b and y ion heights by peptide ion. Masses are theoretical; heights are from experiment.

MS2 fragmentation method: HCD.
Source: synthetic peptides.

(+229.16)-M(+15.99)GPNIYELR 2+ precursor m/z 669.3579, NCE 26
175.119 33 y1+
288.203 100 y2+
377.206 15 b1+
417.246 2 y3+
434.227 4 b2+
580.309 3 y4+
645.323 6 b4+
693.393 2 y5+
758.407 15 b5+
904.489 9 y7+
921.470 8 b6+
961.510 29 y8+
1050.513 45 b7+
1163.597 11 b8+

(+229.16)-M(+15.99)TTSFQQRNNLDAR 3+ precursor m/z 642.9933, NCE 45
175.119 25 y1+
246.156 100 y2+
361.183 3 y3+
474.267 1 y4+
588.310 2 y5+
613.313 2 b8++
666.333 2 b4+
674.839 3 y11++
702.353 6 y6+
725.363 7 y12++
775.887 1 y13++

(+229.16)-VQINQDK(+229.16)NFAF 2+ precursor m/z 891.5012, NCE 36
166.086 4 y1+
237.123 1 y2+
329.239 82 b1+
457.297 100 b2+
570.381 32 b3+
642.887 18 b7++
684.424 29 b4+
699.909 53 b8++
773.443 36 b9++
808.962 21 b10++
812.483 15 b5+
855.493 59 y5+
927.510 65 b6+
970.520 16 y6+
1098.578 9 y7+
1212.621 22 y8+
1325.705 12 y9+
1453.764 16 y10+

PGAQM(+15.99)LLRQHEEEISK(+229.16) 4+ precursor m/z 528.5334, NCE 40
155.081 11 b2+
226.119 7 b3+
354.177 6 b4+
376.276 37 y1+
383.538 2 b10+++
426.552 5 b11+++
442.245 4 b8++
463.308 100 y2+
469.566 5 b12+++
482.263 1 y6++
501.213 2 b5+
506.274 6 b9++
550.793 2 y7++
574.803 7 b10++
576.392 24 y3+
614.822 2 y8++
639.325 6 b11++
692.873 2 y9++
703.846 5 b12++
705.434 12 y4+
749.415 3 y10++
805.957 3 y11++
834.477 8 y5+
883.482 2 b8+
943.504 1 y13++
963.520 2 y6+
1007.533 1 y15++
1011.540 3 b9+
1148.599 1 b10+

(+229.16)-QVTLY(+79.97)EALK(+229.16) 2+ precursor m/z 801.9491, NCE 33
358.229 96 b1+
376.276 100 y1+
457.297 85 b2+
489.360 24 y2+
558.345 31 b3+
560.397 34 y3+
671.429 26 b4+
689.440 15 y4+
914.459 12 b5+
932.469 23 y5+
1043.501 16 b6+
1045.553 19 y6+
1114.538 21 b7+
1146.601 50 y7+
1227.622 24 b8+
1245.669 30 y8+

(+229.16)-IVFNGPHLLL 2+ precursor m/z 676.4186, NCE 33
343.254 2 b1+
442.323 2 b2+
497.787 100 b7++
554.329 42 b8++
589.391 2 b3+
610.871 22 b9++
703.434 3 b4+
760.456 10 b5+
994.567 2 b7+

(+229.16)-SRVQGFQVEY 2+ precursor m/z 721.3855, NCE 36
182.081 9 y1+
311.124 2 y2+
379.230 4 b5++
452.764 13 b6++
473.303 5 b2+
516.793 100 b7++
566.327 21 b8++
572.372 3 b3+
630.849 32 b9++
700.430 3 b4+
757.452 5 b5+
904.520 17 b6+
1032.579 26 b7+
1125.569 1 y9+
1131.647 3 b8+
1260.690 3 b9+

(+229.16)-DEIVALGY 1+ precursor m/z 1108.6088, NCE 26
345.197 5 b1+
474.240 18 b2+
587.324 43 b3+
686.392 73 b4+
757.429 100 b5+
870.513 97 b6+
927.535 30 b7+

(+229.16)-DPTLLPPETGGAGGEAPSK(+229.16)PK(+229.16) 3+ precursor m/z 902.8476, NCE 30
345.197 47 b1+
376.276 4 y1+
415.797 3 y3++
442.250 2 b2+
473.328 32 y2+
507.839 31 y5++
543.298 5 b3+
607.879 3 y7++
636.390 5 y8++
656.382 53 b4+
664.901 9 y9++
700.419 4 y10++
728.930 4 y11++
757.441 6 y12++
769.466 100 b5+
807.964 9 y13++
830.586 1 y3+
866.518 3 b6+
872.486 3 y14++
917.618 2 y4+
921.012 13 y15++
969.538 92 y16++
1014.671 27 y5+
1026.080 5 y17++
1085.708 7 y6+
1092.614 3 b8+
1117.607 4 b19++
1181.673 4 y20++
1193.661 1 b9+
1271.772 2 y8+
1328.794 4 y9+
1456.852 1 y11+
1513.874 2 y12+
1614.922 1 y13+
1841.017 1 y15+
1938.070 2 y16+

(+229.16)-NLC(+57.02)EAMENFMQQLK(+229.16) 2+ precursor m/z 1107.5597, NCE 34
344.213 65 b1+
376.276 100 y1+
457.297 38 b2+
489.360 46 y2+
617.328 36 b3+
617.418 39 y3+
745.477 31 y4+
746.370 55 b4+
817.408 70 b5+
876.517 27 y5+
948.448 35 b6+
1023.586 20 y6+
1077.491 41 b7+
1137.629 31 y7+
1191.534 41 b8+
1266.671 25 y8+
1338.602 27 b9+
1397.712 20 y9+
1468.749 22 y10+
1469.642 23 b10+
1597.701 22 b11+
1757.822 10 y12+

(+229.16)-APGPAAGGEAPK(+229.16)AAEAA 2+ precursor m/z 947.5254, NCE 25
301.207 40 b1+
398.260 1 b2+
455.282 3 b3+
623.371 3 b5+
694.409 5 b6+
720.388 3 y14++
731.925 8 b12++
751.430 1 b7+
767.443 9 b13++
797.425 100 y16++
802.962 10 b14++
867.483 31 b15++
886.520 11 y7+
903.002 20 b16++
937.494 6 b9+
957.557 6 y8+
1008.531 6 b10+
1143.621 2 y10+
1200.642 6 y11+
1271.679 3 y12+
1439.769 2 y14+
1593.843 11 y16+

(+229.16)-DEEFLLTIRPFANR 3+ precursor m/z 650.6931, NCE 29
175.119 50 y1+
603.282 50 b3+
604.320 100 y5+
673.880 50 b9++
674.398 50 y11++
750.351 75 b4+
803.441 50 y13++
863.435 100 b5+
888.480 100 b13++
976.519 25 b6+